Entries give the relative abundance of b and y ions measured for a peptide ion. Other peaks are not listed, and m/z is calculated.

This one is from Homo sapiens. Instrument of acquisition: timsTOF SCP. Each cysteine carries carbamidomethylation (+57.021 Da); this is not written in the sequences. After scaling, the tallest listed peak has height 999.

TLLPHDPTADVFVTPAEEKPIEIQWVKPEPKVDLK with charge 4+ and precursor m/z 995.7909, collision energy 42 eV
260.197  673 = y2
328.223  761 = b3
474.292  204 = y4
527.319  809 = y9^2
531.267  544 = b10^2
580.801  822 = b11^2
654.335  911 = b12^2
677.362  442 = b6
699.440  591 = y6
703.869  999 = b13^2
733.922  727 = y12^2
754.393  639 = b14^2
790.464  245 = y13^2
925.535  476 = y8
1061.526  143 = b10
1088.622  714 = y18^2
1152.699  408 = y10
1237.189  482 = y21^2
1307.663  292 = b12
1406.731  61 = b13
1414.729  428 = b25^2

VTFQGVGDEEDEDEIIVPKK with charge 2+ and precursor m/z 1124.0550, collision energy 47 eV
372.261  620 = y3
533.272  224 = b5
584.413  680 = y5
632.340  999 = b6
804.389  715 = b8

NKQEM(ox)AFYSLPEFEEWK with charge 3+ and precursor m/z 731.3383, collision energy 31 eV
433.197  864 = b7^2
482.724  999 = y7^2
514.729  664 = b8^2
558.245  582 = b9^2
582.782  752 = y9^2
718.319  405 = b6
738.346  476 = y5
865.387  699 = b7
867.388  247 = y6
964.441  370 = y7
1028.451  212 = b8

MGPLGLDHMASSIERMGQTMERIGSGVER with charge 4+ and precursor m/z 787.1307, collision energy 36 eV
286.122  731 = b3
399.206  999 = b4
456.228  716 = b5
569.312  671 = b6
684.339  544 = b7
775.874  641 = y14^2
821.397  842 = b8
863.907  619 = b16^2

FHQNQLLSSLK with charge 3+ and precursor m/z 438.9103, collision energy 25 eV
264.122  999 = b4^2
285.135  656 = b2
434.261  656 = y4
484.751  671 = b8^2
527.236  539 = b4
547.345  284 = y5
655.295  605 = b5
660.429  197 = y6
768.379  372 = b6